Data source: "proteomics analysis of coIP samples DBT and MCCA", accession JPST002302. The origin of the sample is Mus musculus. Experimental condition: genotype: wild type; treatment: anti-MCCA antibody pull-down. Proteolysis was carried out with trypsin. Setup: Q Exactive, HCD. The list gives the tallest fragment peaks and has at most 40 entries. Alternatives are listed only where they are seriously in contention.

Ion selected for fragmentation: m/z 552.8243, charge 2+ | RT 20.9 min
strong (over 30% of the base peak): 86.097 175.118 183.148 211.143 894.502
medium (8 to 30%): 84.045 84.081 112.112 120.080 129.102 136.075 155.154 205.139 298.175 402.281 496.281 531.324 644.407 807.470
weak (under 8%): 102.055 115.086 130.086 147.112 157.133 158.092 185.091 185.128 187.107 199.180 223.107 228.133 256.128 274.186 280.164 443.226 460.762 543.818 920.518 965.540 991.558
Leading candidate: unassigned
Measured neutral mass: 1103.634 Da